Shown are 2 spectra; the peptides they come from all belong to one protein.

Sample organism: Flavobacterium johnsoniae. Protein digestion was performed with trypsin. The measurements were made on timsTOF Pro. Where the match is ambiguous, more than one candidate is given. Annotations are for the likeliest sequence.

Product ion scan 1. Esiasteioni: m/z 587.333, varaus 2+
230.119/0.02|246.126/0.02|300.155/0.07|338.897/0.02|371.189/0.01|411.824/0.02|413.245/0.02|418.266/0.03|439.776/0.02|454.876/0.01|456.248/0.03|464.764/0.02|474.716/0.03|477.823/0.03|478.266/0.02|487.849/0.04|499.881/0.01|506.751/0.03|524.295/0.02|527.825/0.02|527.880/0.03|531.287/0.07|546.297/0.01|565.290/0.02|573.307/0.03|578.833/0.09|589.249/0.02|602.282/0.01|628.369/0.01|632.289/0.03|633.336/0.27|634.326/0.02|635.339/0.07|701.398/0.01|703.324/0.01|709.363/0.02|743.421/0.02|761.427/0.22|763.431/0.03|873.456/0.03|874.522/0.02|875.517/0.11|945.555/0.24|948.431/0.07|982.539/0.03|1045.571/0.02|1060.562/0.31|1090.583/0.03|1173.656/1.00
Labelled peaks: 1173.656 prec+, 1060.562 y(9)+, 633.336 y(5)+, 945.555 y(8)+, 761.427 y(6)+, 300.155 b(3)+, 982.539 b(9)-NH3+, 413.245 b(4)+, 743.421 y(6)-H2O+, 874.522 y(7)+, 464.764 y(8)-NH3++, 628.369 b(6)+, 546.297 y(4)+
Suggested sequence: IDALKSENKR
Match probability: 99%

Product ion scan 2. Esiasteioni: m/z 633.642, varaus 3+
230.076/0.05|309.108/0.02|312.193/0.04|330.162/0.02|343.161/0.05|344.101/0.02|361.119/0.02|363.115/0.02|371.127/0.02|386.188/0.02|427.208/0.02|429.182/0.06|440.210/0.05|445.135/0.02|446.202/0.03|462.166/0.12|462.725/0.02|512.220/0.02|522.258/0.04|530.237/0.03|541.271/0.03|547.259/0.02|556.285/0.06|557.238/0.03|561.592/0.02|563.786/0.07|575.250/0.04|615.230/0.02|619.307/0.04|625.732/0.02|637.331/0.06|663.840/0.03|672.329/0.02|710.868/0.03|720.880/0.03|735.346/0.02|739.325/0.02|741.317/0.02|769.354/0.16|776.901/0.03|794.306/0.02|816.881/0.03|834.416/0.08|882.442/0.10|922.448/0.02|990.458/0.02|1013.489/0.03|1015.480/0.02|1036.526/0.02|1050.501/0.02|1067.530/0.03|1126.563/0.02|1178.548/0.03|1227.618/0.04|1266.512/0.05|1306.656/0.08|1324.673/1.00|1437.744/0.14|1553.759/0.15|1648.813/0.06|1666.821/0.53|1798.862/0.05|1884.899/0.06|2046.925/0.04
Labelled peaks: 1324.673 y(11)+, 1666.821 y(14)+, 769.354 y(6)+, 1437.744 y(12)+, 462.166 b(4)+, 882.442 y(7)+, 1306.656 y(11)-H2O+, 563.786 y(9)++, 1648.813 y(14)-H2O+, 343.161 internal-NDL, 230.076 internal-ND, 312.193 internal-LPT, 575.250 b(5)+, 1227.618 y(10)+, 1013.489 y(8)+, 710.868 y(12)-NH3++, 557.238 b(5)-H2O+, 776.901 y(13)++, 361.119 internal-MND, 445.135 b(4)-NH3+, 1126.563 y(9)+
Suggested sequence: TMNDLPTLMLHNDQQK
Match probability: 99%

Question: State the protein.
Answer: Uncharacterized protein (Fjoh_4288, A5FBW9).

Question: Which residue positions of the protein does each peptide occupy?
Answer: IDALKSENKR (44-53), TMNDLPTLMLHNDQQK (197-212).

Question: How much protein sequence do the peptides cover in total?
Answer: Covered residues: 26/245 (11%).